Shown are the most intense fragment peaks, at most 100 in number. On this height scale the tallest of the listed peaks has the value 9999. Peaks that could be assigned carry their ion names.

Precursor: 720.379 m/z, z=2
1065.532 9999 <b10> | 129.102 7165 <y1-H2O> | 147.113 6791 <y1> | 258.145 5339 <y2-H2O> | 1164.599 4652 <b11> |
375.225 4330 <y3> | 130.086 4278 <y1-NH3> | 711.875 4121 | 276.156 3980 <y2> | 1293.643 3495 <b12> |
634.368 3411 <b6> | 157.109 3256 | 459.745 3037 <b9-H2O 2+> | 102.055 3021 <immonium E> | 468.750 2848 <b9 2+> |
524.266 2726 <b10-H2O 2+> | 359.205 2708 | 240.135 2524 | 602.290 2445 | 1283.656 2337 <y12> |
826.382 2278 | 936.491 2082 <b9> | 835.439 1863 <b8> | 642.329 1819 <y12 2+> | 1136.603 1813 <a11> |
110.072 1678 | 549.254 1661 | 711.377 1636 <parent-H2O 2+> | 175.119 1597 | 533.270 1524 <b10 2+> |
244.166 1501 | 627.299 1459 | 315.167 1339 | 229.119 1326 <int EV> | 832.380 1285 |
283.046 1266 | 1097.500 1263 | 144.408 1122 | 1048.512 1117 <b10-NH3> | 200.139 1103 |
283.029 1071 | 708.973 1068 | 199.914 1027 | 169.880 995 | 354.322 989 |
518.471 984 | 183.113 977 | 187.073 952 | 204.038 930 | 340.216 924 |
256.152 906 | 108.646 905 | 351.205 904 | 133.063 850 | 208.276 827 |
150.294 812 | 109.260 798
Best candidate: RPPSPVSNTEVEK (almost certain, 99%)
Mods: none
Elemental formula: C61H102N18O22
Monoisotopic mass: 1438.7416 Da

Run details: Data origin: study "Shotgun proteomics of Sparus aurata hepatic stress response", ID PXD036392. The sample comes from Sparus aurata. Sample conditions: material: liver; trial: net handling; time: 45 days. Digest: trypsin. Spectra from Q Exactive.